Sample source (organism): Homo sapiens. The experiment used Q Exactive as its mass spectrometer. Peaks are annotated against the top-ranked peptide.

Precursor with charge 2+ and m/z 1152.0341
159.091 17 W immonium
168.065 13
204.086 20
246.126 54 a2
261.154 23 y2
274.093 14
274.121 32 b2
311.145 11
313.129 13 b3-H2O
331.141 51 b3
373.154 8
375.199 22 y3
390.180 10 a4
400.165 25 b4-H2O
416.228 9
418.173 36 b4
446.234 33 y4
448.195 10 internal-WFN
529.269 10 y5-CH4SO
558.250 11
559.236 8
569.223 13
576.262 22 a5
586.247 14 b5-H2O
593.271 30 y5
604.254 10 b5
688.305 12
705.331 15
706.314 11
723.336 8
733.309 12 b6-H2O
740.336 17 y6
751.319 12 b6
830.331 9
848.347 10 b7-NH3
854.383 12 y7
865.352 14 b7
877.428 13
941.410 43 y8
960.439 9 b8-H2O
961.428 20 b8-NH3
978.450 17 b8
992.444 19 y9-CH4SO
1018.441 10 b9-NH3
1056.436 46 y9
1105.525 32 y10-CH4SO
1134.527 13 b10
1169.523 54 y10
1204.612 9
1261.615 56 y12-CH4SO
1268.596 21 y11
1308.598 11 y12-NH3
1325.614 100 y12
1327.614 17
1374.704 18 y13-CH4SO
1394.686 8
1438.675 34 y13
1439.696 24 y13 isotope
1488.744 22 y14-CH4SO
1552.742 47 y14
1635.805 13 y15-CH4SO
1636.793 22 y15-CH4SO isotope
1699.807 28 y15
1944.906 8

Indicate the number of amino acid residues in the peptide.
Residue count: 20.

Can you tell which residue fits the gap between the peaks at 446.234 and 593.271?
The gap is 147.037, which matches methionine (M) with oxidation, residue mass 147.035.

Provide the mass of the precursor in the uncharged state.
Mass (neutral) 2302.054 Da, computed as (m/z − 1.00728) × 2.

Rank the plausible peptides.
C[Carbamidomethyl]LGSWFNLGVLDSNFM[Oxidation]ANNK
Confidence: 0.99

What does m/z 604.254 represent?
The m/z 604.254 peak is b5, meaning the first 5 residues (CLGSW), charge 1+.